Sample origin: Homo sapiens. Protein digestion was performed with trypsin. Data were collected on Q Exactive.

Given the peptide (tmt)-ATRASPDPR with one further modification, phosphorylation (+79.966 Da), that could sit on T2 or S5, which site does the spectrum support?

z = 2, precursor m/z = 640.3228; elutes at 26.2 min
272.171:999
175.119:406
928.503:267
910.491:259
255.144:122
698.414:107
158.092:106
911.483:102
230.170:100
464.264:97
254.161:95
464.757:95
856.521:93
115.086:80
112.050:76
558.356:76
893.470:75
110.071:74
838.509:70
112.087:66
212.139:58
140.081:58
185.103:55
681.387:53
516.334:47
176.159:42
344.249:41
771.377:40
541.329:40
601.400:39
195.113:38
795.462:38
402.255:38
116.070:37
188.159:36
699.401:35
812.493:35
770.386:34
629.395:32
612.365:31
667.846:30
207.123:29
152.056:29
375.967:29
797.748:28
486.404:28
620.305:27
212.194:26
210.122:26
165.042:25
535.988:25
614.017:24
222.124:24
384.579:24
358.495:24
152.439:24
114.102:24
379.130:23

S5, not T2, is consistent with b2 at 402.255, b3 at 558.356 and b4 at 629.395. The modification sits at S5, so the peptide is (tmt)-ATRAS(ph)PDPR.

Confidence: 0.99
Ion assignments: immonium R-17 = 112.087, y1-17 = 158.092, y1 = 175.119, whole tag = 230.170, y2-18 = 254.161, y2-17 = 255.144, y2 = 272.171, b2 = 402.255, b3-17 = 541.329, b3 = 558.356, a4 = 601.400, b4-17 = 612.365, b4 = 629.395, b5-98 = 698.414, b6-98 = 795.462, b7-98 = 910.491